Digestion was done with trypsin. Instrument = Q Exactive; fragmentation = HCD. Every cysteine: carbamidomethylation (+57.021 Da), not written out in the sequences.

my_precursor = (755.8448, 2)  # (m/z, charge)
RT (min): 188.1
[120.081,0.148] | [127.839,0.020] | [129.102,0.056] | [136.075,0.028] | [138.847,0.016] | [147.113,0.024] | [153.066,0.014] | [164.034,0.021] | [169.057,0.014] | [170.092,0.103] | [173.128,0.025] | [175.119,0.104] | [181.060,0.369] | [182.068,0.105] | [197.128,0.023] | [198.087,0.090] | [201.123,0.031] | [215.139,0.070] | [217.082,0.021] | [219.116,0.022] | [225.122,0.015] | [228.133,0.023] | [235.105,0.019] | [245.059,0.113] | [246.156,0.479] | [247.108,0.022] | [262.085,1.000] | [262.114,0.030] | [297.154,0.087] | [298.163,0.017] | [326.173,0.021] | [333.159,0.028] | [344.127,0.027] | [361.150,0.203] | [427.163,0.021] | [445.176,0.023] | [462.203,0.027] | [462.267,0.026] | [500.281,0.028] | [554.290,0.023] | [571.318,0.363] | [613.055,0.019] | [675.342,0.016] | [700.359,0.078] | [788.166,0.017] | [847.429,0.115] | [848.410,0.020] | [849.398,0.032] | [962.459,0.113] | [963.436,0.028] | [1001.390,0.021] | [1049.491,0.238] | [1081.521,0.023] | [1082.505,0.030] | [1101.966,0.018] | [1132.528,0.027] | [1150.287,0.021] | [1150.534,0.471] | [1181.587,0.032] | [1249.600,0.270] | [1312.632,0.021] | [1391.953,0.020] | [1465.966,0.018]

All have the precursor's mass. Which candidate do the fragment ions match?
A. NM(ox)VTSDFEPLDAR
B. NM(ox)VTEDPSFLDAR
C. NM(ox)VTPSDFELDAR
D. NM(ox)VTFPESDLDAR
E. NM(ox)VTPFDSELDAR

Answer: A

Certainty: secure, 99%
Identified fragments: 120.081 is Imm-F | 173.128 is int VT-CO | 175.119 is y1 | 198.087 is b2-CH4SO | 201.123 is int VT | 219.116 is int M(ox)V-CO | 245.059 is b2-NH3 | 246.156 is y2 | 247.108 is int M(ox)V | 262.085 is b2 | 297.154 is b3-CH4SO | 326.173 is int PLD | 333.159 is a3 | 344.127 is b3-NH3 | 361.150 is b3 | 445.176 is b4-NH3 | 462.203 is b4 | 554.290 is y5-NH3 | 571.318 is y5 | 700.359 is y6 | 847.429 is y7 | 962.459 is y8 | 1049.491 is y9 | 1132.528 is y10-H2O | 1150.534 is y10 | 1249.600 is y11